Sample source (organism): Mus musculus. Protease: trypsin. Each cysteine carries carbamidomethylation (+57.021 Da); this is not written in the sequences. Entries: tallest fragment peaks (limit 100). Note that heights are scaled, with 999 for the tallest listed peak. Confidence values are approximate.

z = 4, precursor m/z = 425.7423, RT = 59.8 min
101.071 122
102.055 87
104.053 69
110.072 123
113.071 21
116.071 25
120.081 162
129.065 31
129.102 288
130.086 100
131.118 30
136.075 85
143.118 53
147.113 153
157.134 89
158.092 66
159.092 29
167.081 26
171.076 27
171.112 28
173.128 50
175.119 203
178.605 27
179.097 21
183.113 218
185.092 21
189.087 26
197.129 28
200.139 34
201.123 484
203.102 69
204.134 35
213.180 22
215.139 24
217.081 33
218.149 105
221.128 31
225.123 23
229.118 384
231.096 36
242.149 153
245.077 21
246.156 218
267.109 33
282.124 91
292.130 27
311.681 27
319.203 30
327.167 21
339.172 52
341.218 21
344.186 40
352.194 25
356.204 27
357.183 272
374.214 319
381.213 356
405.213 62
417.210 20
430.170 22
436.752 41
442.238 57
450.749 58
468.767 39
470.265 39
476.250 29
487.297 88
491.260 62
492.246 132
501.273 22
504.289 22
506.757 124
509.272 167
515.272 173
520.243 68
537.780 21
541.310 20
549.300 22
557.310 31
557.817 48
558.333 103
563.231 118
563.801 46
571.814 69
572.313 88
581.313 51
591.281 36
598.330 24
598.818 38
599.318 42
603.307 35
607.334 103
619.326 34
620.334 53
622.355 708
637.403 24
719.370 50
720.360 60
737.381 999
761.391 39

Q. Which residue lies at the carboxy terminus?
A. Arginine, written R.

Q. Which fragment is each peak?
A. 101.071 = immonium Q; 102.055 = immonium E; 110.072 = immonium H; 129.102 = b2++; 136.075 = immonium Y; 158.092 = y1-NH3; 171.112 = b3-NH3++; 175.119 = y1; 179.097 = y3-NH3++; 246.156 = y2; 341.218 = b3-NH3; 356.204 = y3-H2O; 374.214 = y3; 430.170 = internal-YHE; 442.238 = b7-NH3++; 450.749 = b7++; 470.265 = b4-NH3; 506.757 = b8-NH3++; 515.272 = b8++; 541.310 = y5-NH3; 558.333 = y5; 571.814 = b9++; 572.313 = b9++ iso1; 598.330 = b10-H2O++; 598.818 = b10-NH3++; 599.318 = b10-NH3++ iso1; 607.334 = b10++

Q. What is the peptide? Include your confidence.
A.
#1 KKTELYHELALQAR [high, 99%]

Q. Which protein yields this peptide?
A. Magnesium transporter MRS2 homolog, mitochondrial (Mrs2, Q5NCE8), residues 94 to 107.

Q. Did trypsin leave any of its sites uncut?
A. The number of missed sites is 2: after K1 and K2.

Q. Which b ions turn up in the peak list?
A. b2, b7, b8, b9 and b10.